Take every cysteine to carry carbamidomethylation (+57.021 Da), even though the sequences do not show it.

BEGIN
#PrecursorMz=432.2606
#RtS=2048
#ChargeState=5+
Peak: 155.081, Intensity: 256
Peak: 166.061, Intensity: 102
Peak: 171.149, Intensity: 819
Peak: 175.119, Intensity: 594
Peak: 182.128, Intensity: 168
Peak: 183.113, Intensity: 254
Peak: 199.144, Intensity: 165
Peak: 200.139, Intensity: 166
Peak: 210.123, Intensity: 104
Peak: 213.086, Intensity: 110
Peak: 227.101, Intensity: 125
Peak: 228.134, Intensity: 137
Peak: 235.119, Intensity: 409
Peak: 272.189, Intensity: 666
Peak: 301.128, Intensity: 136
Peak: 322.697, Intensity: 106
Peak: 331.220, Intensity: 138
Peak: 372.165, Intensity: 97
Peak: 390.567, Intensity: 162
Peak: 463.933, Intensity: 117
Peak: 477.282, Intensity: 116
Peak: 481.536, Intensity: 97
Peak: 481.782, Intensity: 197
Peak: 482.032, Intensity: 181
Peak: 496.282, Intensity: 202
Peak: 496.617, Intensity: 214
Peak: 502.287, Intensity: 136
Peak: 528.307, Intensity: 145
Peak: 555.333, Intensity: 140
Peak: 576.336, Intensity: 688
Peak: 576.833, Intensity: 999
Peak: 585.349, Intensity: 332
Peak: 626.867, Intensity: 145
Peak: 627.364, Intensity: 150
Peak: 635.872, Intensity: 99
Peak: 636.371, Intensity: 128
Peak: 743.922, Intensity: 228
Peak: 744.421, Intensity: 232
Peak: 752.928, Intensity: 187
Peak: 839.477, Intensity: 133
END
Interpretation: VVQVVKPHTPLIRFPDRR
Estimated confidence: probable, 90%
PTMs: none | Elemental formula: C99H165N31O23 | Theoretical neutral mass: 2156.2695 Da | Precursor mass error: -1.3 ppm | Bond coverage: 6 of 17 | Measured neutral mass: 2156.267 Da
Ion assignments:
y1	175.119
y2	331.220
y9++	585.349
y9+++	390.567
y10++	635.872
y12++	752.928
y12+++	502.287
b2	199.144
y8-NH3++	528.307
y9-NH3++	576.833
y10-H2O++	626.867
y10-NH3++	627.364
y12-H2O++	743.922
y12-NH3++	744.421
a2	171.149
internal-VQ-CO	200.139
internal-PD	213.086
internal-VQ	228.134
internal-PH	235.119
y10++ isotope	636.371

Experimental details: The specimen is from Homo sapiens. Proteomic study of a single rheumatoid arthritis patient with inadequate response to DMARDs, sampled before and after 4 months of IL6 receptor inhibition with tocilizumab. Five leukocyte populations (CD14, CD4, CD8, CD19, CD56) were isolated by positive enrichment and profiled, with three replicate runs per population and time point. For digestion, trypsin was used. Which fragmentation method? HCD.